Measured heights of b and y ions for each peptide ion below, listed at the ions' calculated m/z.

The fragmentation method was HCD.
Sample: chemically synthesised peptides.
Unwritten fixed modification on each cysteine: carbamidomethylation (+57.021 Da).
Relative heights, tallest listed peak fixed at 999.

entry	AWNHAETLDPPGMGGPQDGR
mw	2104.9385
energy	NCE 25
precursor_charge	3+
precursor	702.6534
m/z	Abundance	Annotation
175.119	19	y1
232.140	54	y2
258.124	24	b2
286.643	20	y5^2
409.185	11	y8^2
486.222	118	y10^2
509.226	27	b4
519.736	41	b9^2
534.748	999	y11^2
568.262	39	b10^2
572.279	37	y5
580.263	16	b5
592.262	29	y12^2
616.788	16	b11^2
629.300	49	y6
645.299	45	b12^2
686.322	125	y7
709.305	39	b6
710.819	23	b13^2
810.353	50	b7
817.362	41	y8
874.384	104	y9
923.437	51	b8
971.436	216	y10
1038.464	456	b9
1068.489	53	y11
1135.517	24	b10

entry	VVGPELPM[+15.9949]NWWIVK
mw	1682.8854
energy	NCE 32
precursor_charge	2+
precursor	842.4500
m/z	Abundance	Annotation
147.113	88	y1
199.144	104	b2
246.181	135	y2
256.166	33	b3
359.265	65	y3
482.261	36	b5
545.281	75	y8^2
545.345	56	y4
595.345	48	b6
601.823	43	y9^2
714.871	41	y11^2
743.382	36	y12^2
992.502	41	y7
1089.555	999	y8
1202.639	137	y9
1428.734	32	y11
1485.756	107	y12

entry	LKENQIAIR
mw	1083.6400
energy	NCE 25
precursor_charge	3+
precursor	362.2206
m/z	Abundance	Annotation
144.605	2	y2^2
175.119	140	y1
180.124	15	y3^2
236.666	10	y4^2
242.186	30	b2
243.140	16	b4^2
288.203	144	y2
300.695	2	y5^2
307.169	54	b5^2
359.240	999	y3
363.711	4	b6^2
371.229	21	b3
422.238	3	y7^2
472.324	219	y4
485.272	31	b4
486.285	112	y8^2
600.383	11	y5
613.330	128	b5
714.426	13	y6
726.414	6	b6
843.468	17	y7

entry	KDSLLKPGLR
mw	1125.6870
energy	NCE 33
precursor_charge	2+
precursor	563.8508
m/z	Abundance	Annotation
175.119	326	y1
244.129	187	b2
288.203	31	y2
331.161	63	b3
345.224	27	y3
398.774	30	y7^2
442.277	999	y4
444.245	91	b4
499.803	311	y9^2
557.329	154	b5
570.372	519	y5
683.456	446	y6
685.424	146	b6
796.540	135	y7
883.572	336	y8
952.583	29	b9
998.599	358	y9

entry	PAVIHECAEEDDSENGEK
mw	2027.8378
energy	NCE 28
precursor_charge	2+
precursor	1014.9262
m/z	Abundance	Annotation
169.097	121	b2
268.166	646	b3
333.177	131	y3
381.250	330	b4
447.220	163	y4
518.309	548	b5
647.351	514	b6
663.294	380	y6
778.321	289	y7
824.805	999	y14^2
878.419	153	b8
881.347	635	y15^2
893.348	122	y8
930.881	371	y16^2
941.873	131	b17^2
1007.461	277	b9
1022.391	133	y9
1136.504	125	b10
1222.471	145	y11
1366.558	121	b12
1382.501	427	y12

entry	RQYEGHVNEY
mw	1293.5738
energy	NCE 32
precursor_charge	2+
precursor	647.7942
m/z	Abundance	Annotation
182.081	30	y1
285.167	18	b2
311.124	30	y2
386.180	999	b6^2
425.167	74	y3
435.714	301	b7^2
448.230	34	b3
492.736	711	b8^2
557.257	553	b9^2
577.273	129	b4
634.294	358	b5
661.294	25	y5
718.315	19	y6
771.353	658	b6
870.422	402	b7
984.465	59	b8
1113.507	15	b9

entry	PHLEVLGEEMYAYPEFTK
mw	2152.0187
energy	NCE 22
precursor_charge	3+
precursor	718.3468
m/z	Abundance	Annotation
147.113	80	y1
311.166	70	y5^2
392.697	134	y6^2
502.756	469	b9^2
509.748	190	y8^2
568.276	340	b10^2
575.268	96	y9^2
576.314	197	b5
621.324	788	y5
649.808	511	b11^2
685.326	431	b12^2
689.398	204	b6
746.420	65	b7
766.858	101	b13^2
784.388	772	y6
855.425	999	y7
953.440	152	b16^2
1004.505	585	b9
1018.488	408	y8
1135.545	427	b10
1149.529	69	y9

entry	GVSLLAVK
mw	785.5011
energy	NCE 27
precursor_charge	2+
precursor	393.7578
m/z	Abundance	Annotation
147.113	154	y1
157.097	293	b2
244.129	51	b3
246.181	68	y2
317.218	97	y3
430.302	177	y4
543.386	65	y5
630.419	999	y6

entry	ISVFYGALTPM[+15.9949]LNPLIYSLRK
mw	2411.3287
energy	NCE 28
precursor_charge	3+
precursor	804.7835
m/z	Abundance	Annotation
201.123	235	b2
300.192	158	b3
303.214	28	y2
447.260	69	b4
495.311	82	y8^2
503.330	46	y4
610.324	49	b5
666.393	172	y5
682.392	37	y11^2
730.918	921	y12^2
738.382	72	b7
779.477	63	y6
781.442	520	y13^2
837.984	292	y14^2
873.503	234	y15^2
902.013	999	y16^2
952.514	52	b9
983.545	698	y17^2
989.614	264	y8
1057.079	454	y18^2
1103.657	71	y9
1106.614	77	y19^2
1150.130	109	y20^2
1216.741	45	y10
1460.829	268	y12